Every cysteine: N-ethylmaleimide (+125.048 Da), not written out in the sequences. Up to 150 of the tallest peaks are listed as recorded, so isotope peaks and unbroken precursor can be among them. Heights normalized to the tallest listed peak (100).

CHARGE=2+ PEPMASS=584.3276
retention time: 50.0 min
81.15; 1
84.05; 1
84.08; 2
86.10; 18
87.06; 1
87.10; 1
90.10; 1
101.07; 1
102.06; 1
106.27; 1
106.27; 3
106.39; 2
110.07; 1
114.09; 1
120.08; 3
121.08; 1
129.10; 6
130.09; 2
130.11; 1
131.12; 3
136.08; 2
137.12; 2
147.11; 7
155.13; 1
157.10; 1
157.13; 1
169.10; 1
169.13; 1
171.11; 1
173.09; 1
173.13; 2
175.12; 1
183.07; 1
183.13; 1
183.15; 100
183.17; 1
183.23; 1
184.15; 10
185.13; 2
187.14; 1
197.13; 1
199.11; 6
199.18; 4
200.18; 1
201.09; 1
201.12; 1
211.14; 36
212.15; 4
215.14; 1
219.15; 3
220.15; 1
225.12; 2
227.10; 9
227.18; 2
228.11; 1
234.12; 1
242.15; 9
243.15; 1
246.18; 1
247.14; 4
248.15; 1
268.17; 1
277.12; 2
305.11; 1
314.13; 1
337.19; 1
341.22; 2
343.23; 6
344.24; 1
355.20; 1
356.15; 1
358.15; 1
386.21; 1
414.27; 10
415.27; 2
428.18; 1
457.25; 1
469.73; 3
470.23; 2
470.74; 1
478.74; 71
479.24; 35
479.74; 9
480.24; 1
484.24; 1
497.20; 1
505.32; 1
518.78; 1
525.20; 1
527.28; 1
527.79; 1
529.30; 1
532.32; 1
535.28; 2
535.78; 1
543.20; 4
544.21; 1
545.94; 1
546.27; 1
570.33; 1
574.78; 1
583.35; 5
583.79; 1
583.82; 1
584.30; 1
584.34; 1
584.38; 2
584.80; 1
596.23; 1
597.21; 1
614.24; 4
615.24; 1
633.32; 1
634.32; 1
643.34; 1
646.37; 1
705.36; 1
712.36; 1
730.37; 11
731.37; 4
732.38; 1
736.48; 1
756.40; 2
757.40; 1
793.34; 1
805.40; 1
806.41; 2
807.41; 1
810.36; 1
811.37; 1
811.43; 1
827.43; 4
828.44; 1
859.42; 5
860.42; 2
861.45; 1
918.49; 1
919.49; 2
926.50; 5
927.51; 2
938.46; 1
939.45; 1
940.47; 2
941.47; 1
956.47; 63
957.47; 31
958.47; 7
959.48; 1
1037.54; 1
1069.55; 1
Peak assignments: 155.13 -> y1 | 386.21 -> y4 | 457.25 -> y5 | 570.33 -> y6 | 756.40 -> y8 | 827.43 -> y9 | 242.15 -> b2 | 341.22 -> b3 | 137.12 -> y1-H2O | 1037.54 -> y11-NH3 | 518.78 -> y11-H2O 2+ | 225.12 -> b2-NH3 | 84.05 -> imm(E-H2O) | 86.10 -> imm(L/I) | 101.07 -> imm(Q) | 102.06 -> imm(E) | 87.10 -> imm(L/I) 13C | 243.15 -> b2 13C | 757.40 -> y8 13C | 828.44 -> y9 13C
Potential peptides:
#1 LQVAGEIASGSK(+8.01) (confidence 60%)
#2 other (confidence 40%)
Observed mass: 1166.641 Da

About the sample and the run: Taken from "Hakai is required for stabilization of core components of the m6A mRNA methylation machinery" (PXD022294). The origin of the sample is Drosophila melanogaster. Proteins were subjected to digestion with trypsin. Mass spectrometer Q Exactive Plus, fragmentation HCD.